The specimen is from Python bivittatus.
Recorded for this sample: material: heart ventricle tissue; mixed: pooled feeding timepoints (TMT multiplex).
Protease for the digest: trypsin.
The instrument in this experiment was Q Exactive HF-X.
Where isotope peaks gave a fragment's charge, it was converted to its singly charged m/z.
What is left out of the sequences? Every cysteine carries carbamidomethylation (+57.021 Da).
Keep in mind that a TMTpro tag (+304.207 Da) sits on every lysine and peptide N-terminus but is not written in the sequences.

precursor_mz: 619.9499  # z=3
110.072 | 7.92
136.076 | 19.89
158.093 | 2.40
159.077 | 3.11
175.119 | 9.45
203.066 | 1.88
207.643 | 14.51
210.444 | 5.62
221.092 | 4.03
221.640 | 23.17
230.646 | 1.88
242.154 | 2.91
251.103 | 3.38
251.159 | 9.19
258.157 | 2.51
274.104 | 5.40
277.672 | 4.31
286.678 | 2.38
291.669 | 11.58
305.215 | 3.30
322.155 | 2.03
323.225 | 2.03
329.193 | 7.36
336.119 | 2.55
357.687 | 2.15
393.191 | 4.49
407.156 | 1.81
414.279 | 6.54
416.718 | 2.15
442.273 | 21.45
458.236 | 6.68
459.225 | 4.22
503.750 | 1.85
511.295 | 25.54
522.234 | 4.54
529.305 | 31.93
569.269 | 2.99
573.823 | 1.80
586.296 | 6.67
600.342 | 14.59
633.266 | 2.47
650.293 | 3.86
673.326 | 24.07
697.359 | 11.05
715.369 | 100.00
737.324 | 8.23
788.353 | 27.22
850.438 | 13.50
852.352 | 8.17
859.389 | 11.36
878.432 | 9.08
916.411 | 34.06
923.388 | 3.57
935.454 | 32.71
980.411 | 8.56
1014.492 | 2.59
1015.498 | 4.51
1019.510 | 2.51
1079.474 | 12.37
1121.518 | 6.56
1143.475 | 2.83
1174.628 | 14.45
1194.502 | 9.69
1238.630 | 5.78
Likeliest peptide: unassigned